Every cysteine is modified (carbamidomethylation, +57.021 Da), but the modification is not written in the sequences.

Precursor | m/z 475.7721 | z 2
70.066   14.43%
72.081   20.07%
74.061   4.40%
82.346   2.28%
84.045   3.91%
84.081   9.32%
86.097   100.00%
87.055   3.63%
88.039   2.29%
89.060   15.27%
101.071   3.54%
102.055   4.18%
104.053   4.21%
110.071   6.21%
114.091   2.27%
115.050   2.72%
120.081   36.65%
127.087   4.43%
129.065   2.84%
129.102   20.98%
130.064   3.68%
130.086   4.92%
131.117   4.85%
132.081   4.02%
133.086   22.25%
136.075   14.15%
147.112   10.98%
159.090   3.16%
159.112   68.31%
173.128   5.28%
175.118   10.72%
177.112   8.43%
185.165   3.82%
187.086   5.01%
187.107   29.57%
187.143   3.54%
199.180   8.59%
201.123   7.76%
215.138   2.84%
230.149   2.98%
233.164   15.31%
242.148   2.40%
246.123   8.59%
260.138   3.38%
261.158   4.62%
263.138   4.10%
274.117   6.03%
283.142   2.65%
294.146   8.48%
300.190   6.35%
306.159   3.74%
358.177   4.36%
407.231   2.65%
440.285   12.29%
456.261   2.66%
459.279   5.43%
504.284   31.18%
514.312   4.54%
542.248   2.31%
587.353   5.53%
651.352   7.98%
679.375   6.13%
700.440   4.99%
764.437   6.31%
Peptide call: SVLFPLM[Oxidation]K
Conf.: 99%
Mods: oxidation on M7; Share of listed intensity explained: 66%; Bond coverage: 6 of 7
Fragment annotation:
86.10  imm. L/I
159.11  a_2
120.08  imm. F
504.28  y_4
187.11  b_2
129.10  y_1-H2O
72.08  imm. V
233.16  internal-LF-CO
70.07  imm. P
440.29  y_4-CH4SO
147.11  y_1
84.08  imm. K-NH3
294.15  y_2
651.35  y_5
300.19  b_3
764.44  y_6
587.35  y_5-CH4SO
700.44  y_6-CH4SO
130.09  y_1-NH3
261.16  internal-LF
358.18  internal-PLM[Oxidation]
104.05  imm. M
230.15  y_2-CH4SO
407.23  y_3

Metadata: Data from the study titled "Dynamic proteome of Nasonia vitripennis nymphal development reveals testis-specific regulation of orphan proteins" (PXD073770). The biological material was derived from Nasonia vitripennis. Peptides were generated by digestion with trypsin. Mass spectrometer: Q Exactive HF.